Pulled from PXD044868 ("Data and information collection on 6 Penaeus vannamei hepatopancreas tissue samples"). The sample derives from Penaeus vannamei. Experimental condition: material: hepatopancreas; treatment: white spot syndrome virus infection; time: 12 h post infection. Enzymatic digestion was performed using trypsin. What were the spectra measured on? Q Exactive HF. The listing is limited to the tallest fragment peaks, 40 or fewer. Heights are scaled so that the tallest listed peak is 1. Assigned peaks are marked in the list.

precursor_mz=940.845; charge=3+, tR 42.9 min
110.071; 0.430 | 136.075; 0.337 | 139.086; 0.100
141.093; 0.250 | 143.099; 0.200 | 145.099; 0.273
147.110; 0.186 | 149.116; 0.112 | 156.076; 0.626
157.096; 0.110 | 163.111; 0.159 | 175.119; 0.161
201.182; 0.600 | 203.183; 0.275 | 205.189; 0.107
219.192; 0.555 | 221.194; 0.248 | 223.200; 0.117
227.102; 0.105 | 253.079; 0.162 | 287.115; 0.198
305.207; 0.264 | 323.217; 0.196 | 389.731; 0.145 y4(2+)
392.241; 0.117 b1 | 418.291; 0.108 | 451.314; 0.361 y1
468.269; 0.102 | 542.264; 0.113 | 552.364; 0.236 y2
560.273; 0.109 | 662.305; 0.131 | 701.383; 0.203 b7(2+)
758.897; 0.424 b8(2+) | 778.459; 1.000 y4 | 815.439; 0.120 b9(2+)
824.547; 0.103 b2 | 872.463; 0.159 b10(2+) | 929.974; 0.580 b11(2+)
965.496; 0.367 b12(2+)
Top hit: [iTRAQ8plex]-SK[iTRAQ8plex]PFSMDDLNDALPETK[iTRAQ8plex]
P(correct): 99%
Modifications: an iTRAQ 8-plex tag on the N-terminus, an iTRAQ 8-plex tag on K2 and an iTRAQ 8-plex tag on K17 | Calculated monoisotopic mass: 2819.5143 Da | Share of listed intensity explained: 38% | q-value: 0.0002 | Measured neutral mass: 2819.513 Da | Residues the ladder does not order: P3-D7, P14-E15